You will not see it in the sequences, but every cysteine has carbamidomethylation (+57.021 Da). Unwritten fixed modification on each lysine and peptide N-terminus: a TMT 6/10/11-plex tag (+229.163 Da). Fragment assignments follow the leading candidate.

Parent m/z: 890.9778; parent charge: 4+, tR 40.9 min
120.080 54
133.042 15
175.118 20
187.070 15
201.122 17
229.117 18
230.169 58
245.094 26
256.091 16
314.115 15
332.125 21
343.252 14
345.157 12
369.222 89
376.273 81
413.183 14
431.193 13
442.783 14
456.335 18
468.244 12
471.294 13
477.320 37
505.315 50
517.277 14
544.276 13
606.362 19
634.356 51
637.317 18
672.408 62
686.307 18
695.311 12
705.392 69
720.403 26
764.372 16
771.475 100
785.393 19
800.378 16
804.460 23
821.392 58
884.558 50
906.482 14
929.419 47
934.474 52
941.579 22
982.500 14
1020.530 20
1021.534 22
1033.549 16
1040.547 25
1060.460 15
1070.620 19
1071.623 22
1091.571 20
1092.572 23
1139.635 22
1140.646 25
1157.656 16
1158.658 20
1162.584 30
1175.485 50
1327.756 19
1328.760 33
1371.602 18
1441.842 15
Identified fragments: 376.273 [y1 +K]; 505.315 [y2 +E]; 634.356 [y3 +E]; 705.392 [y4 +A]; 804.460 [y5 +V]; 1020.530 [y7 +SE]; 1091.571 [y8 +A]; 343.252 [b1 +L]; 456.335 [b2 +I]; 672.408 [b4 +SE]; 771.475 [b5 +V]; 884.558 [b6 +I]; 941.579 [b7 +G]; 1070.620 [b8 +E]; 1157.656 [b9 +S]; 1327.756 [b11 +LG]; 1139.635 [b9-H2O]; 314.115 [int PM(ox)S-H2O]; 332.125 [int PM(ox)S]; 431.193 [int PM(ox)SV]; 544.276 [int PM(ox)SVL]; 230.169 [whole tag]; 1021.534 [y7 iso1]; 1071.623 [b8 iso1]; 1092.572 [y8 iso1]; 1140.646 [b9-H2O iso1]; 1158.658 [b9 iso1]
Proposed peptide: LISEVIGESLGIPM(ox)SVLMGANIASEVAEEK (confidence 50%); or LISEVIGESLGIPMSVLM(ox)GANIASEVAEEK (confidence 45%)
Observed mass: 3559.882 Da

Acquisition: The digesting enzyme was trypsin. Method used for fragmentation: HCD.